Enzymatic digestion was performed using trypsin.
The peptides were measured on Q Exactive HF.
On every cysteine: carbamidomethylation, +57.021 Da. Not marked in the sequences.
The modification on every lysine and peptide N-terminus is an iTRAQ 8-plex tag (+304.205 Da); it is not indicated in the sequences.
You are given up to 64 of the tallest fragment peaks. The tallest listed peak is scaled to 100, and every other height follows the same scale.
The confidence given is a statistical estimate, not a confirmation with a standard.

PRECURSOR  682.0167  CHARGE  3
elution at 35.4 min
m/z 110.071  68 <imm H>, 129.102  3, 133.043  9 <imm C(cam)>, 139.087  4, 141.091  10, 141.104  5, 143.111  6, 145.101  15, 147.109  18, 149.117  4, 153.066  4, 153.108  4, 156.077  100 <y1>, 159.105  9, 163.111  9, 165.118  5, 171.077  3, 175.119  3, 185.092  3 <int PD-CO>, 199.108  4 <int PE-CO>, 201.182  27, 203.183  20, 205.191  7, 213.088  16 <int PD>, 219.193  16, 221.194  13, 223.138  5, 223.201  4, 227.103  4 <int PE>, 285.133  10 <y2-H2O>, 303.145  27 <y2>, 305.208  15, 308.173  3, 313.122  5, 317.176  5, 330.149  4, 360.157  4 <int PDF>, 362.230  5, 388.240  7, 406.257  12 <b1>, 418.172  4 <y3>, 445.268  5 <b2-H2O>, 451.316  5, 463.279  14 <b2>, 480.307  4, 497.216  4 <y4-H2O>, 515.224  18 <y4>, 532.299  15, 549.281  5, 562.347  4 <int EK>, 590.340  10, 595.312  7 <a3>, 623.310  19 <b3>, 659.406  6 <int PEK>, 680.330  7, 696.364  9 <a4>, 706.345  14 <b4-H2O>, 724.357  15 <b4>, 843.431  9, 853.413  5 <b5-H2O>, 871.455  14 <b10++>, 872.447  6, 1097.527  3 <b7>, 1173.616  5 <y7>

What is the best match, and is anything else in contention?
TGCTFPEKPDFH
Probability: 0.99

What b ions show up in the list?
b1, b2, b3, b4, b7 and b10.

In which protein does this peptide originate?
Adenosine kinase (ADK, A0A452DJZ5), residues 351 to 362.

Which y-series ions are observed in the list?
y1, y2, y3, y4 and y7.